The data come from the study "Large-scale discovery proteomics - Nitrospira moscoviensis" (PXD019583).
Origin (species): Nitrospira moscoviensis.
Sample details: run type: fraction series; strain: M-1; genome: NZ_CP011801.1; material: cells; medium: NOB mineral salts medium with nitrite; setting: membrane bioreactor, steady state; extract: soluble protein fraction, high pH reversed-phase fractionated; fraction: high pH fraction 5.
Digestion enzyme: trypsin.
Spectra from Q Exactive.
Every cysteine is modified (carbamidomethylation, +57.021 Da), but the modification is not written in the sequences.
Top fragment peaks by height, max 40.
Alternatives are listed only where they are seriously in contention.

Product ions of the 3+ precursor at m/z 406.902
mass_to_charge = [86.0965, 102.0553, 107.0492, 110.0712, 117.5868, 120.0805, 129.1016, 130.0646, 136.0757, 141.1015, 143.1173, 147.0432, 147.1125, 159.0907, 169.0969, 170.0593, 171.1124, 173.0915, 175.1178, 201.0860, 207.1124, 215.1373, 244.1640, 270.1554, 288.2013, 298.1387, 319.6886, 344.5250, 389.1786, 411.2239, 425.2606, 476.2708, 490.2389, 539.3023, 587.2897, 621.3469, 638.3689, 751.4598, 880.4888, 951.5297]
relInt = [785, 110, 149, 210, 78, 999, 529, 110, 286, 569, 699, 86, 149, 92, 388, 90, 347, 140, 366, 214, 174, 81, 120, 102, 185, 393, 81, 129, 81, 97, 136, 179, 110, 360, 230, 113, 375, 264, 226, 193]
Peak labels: y1 +R = 175.1178 | y2 +L = 288.2013 | y3 +H = 425.2606 | y4 +N = 539.3023 | y4++ = 270.1554 | y5 +V = 638.3689 | y5++ = 319.6886 | y6 +I = 751.4598 | y7 +E = 880.4888 | y8 +A = 951.5297 | y8++ = 476.2708 | b2 +VA = 171.1124 | y5-NH3 = 621.3469 | a2 = 143.1173 | int(AP-CO) = 141.1015 | int(AP) = 169.0969 | int(AE-CO) = 173.0915 | int(AE) = 201.0860 | int(PAE) = 298.1387 | int(PAEI) = 411.2239 | L/I immonium = 86.0965 | E immonium = 102.0553 | H immonium = 110.0712
Best candidate: VAPAEIVNHLR - almost certain
Chemical formula: C54H91N17O15
Theoretical neutral mass: 1217.6881 Da
Intensity explained: 65%
Backbone bonds with an ion: 9 of 10
Taxon: Nitrospira moscoviensis
Observed mass: 1217.684 Da